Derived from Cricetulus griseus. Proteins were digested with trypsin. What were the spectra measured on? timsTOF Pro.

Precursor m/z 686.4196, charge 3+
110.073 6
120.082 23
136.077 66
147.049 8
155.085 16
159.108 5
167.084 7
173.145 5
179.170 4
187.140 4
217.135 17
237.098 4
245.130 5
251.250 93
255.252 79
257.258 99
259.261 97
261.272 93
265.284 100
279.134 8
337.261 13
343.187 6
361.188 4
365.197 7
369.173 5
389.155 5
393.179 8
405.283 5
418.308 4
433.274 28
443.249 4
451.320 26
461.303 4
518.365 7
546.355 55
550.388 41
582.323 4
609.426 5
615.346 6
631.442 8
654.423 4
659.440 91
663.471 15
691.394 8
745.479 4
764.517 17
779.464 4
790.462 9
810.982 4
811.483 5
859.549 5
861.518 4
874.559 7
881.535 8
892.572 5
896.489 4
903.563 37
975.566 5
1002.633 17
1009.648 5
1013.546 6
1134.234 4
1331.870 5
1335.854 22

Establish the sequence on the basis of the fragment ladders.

The 3+ precursor ion, m/z 686.4196, has neutral mass 2056.237 Da.

We read the y series from the C-terminus, starting from water plus a proton (19.018):
y1 451.320: +432.302 = K(+304.21)
y2 550.388: +99.068 = V
y3 663.471: +113.083 = L/I
y4 764.517: +101.046 = T
y5 892.572: +128.055 = Q
Interval from the last y ion to the full peptide (MH+): 1164.67 = residues not identified by this step

b series read N-terminus first; origin at a proton (1.007):
b1 433.274: +432.267 = Q with the terminal +304.21
b2 546.355: +113.081 = L/I
b3 659.440: +113.085 = L/I
b5 903.563: +244.123 = a gap that may be F + P, or L/I + M (this step gives no order)
b6 1002.633: +99.070 = V

From b 1002.633, y 892.572 and the neutral mass: 163.05 = Y

These steps get as far as [TMTpro]-QLL[244.123 Da]VYQTLVK[TMTpro], leaving the gaps open. L is written for L/I.

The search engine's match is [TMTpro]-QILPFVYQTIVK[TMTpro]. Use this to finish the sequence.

- PF: calculated 244.121, observed 244.123
The peptide's calculated mass is 2056.258 Da.

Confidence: 0.90
Fragment ions: 659.440 b3, 136.077 imm Y, 546.355 b2, 550.388 y2, 903.563 b5, 433.274 b1, 451.320 y1, 120.082 imm F, 764.517 y4, 1002.633 b6, 663.471 y3, 393.179 int(YQT), 631.442 a3, 874.559 y5-H2O, 518.365 a2, 892.572 y5, 405.283 a1